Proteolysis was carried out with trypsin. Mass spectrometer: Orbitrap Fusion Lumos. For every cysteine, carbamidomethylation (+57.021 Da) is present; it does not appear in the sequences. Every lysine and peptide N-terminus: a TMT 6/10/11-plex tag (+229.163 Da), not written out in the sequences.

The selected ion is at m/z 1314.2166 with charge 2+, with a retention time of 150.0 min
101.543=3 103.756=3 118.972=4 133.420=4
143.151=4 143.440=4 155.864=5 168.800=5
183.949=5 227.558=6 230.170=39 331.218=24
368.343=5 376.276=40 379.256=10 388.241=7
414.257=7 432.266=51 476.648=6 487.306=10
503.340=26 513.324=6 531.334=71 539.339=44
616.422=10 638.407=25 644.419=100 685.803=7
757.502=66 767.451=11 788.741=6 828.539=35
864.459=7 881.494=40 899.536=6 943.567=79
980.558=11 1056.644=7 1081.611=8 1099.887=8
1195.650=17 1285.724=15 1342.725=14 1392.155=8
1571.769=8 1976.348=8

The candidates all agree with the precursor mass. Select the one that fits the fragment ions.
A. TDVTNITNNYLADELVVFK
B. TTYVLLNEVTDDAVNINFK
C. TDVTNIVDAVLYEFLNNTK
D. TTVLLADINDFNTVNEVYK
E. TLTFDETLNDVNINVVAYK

It's D: TTVLLADINDFNTVNEVYK. Per candidate, the matched b and y ions number 2 for A, 3 for B, 2 for C, 18 for D and 3 for E.

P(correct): 0.99
Peak labels: 376.276 is y1 | 539.339 is y2 | 638.407 is y3 | 767.451 is y4 | 881.494 is y5 | 980.558 is y6 | 1081.611 is y7 | 1195.650 is y8 | 1342.725 is y9 | 331.218 is b1 | 432.266 is b2 | 531.334 is b3 | 644.419 is b4 | 757.502 is b5 | 828.539 is b6 | 943.567 is b7 | 1056.644 is b8 | 1285.724 is b10 | 864.459 is y5-17 | 414.257 is b2-18 | 513.324 is b3-18 | 503.340 is a3 | 616.422 is a4 | 230.170 is whole tag